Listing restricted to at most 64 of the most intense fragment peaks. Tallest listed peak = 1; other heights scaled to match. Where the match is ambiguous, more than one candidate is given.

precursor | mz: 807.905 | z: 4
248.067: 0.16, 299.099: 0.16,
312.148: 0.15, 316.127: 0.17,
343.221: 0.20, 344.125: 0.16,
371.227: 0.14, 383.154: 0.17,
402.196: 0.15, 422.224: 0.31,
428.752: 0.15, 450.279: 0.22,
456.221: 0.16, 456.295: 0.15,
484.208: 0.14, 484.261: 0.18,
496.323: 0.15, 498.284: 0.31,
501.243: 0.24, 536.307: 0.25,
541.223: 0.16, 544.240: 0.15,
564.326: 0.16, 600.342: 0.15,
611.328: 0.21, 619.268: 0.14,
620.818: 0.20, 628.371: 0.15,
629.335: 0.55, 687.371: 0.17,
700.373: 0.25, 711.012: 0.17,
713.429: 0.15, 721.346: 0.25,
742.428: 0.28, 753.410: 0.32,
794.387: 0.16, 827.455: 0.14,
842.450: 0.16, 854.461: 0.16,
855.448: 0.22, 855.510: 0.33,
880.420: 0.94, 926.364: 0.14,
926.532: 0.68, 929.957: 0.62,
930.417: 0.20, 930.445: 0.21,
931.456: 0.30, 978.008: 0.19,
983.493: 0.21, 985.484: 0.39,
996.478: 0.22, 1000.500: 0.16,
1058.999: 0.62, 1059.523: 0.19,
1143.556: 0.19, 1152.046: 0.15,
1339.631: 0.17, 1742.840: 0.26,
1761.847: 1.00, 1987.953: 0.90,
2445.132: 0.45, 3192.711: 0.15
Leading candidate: ILKPNFAAAWEEVGDAFEKEETFALSSTK
Chance of being right: 99%
Lower-ranked matches: none in contention
Elemental formula: C148H222N34O47
Monoisotopic mass: 3227.6027 Da
Bond coverage: 14 of 28
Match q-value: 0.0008
Neutral mass: 3227.591 Da
Assigned peaks:
ion	m/z
int(WE)	316.127
y4	422.224
int(PNFAA)	501.243
int(WEEV)	544.240
y11^2	620.818
b6	713.429
y7	753.410
y14^2	794.387
y8	854.461
b8	855.510
y16^2	880.420
b9	926.532
y17^2	929.957
y9	983.493
y18-18^2	985.484
y19^2	1058.999
y20^2	1152.046
y16-17	1742.840
y18	1987.953
y22	2445.132

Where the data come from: The analysed material came from Mus musculus. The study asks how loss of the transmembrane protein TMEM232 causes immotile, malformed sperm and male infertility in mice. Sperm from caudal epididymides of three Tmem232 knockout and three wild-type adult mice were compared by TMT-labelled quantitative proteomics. Recorded for this sample: material: sperm from caudal epididymis; time: 8 weeks old; multiplexed genotypes: Tmem232 knockout and wild type. Protease used: trypsin. Note that the instrument was timsTOF Pro. Fragment m/z values are singly charged equivalents where a charge could be assigned, and as recorded otherwise.